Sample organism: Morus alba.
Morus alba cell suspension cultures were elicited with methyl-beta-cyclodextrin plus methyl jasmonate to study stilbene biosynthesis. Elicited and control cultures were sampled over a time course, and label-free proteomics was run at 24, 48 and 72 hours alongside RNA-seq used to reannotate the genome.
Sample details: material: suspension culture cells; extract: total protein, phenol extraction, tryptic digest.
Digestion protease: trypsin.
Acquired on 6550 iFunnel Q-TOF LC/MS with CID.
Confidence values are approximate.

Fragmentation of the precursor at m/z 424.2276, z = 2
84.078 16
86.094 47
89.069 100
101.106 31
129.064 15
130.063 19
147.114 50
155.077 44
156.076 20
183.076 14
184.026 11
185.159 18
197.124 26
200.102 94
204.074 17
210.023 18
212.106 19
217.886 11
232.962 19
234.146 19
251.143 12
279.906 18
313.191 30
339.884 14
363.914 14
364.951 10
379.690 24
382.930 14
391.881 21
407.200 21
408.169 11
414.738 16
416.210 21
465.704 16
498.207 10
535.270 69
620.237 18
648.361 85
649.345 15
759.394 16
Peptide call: AQISDVSK
Confidence: strong
Other possibilities: none
PTMs: none
Molecular formula: C35H62N10O14
Calculated monoisotopic mass: 846.4447 Da
Explained intensity: 40%
Bond coverage: 4 of 7
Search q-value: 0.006
From protein: Activator of Hsp90 ATPase AHSA1-like N-terminal domain-containing protein (L484_020747, W9QUG2)
Position in protein: 114-121
Labelled peaks:
86.09: Imm-L/I
147.11: y1
183.08: b2-NH3
200.10: b2
234.15: y2
313.19: b3
535.27: y5
648.36: y6
759.39: y7-NH3